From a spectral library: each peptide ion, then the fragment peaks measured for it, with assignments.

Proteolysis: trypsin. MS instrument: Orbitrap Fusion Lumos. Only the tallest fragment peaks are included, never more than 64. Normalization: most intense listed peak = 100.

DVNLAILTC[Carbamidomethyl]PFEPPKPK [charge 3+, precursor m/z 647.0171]
BEGIN PEAKS
1313.689[26] "y(11)"
1200.604[39] "y(10)"
1180.595[9]
1099.566[28] "y(9)"
1066.549[57]
1032.544[7]
1019.612[10]
939.533[100] "y(8)"
906.527[81]
903.485[53]
851.432[8]
846.465[16]
842.477[6] "y(7)"
789.440[6]
743.467[27]
695.404[8] "y(6)"
689.388[7]
676.359[21]
630.379[22]
605.322[8]
566.367[87] "y(5)"
563.331[47]
550.285[12] "y(9)++"
546.171[9]
517.298[12]
505.263[10]
492.241[7]
466.277[16]
455.161[19]
417.126[85]
402.271[7]
391.129[62]
389.133[15]
387.188[8]
374.102[18]
373.118[26]
359.192[8]
338.135[10]
329.146[24] "b(3)"
326.117[28]
323.208[29] "int PPK"
300.156[7]
299.172[16] "int NLA"
298.213[7] "int LAI"
290.081[46]
274.105[42]
257.096[16]
249.159[8]
244.166[14] "y(2)"
231.098[28]
229.101[12]
228.134[30]
226.155[10] "y(2)-H2O"
217.135[7]
215.103[14] "b(2)"
213.087[52]
203.066[18]
200.139[13]
199.072[29]
187.108[52] "a(2)"
185.129[12]
183.113[9]
175.119[13]
157.134[9]
END PEAKS
Certainty: very high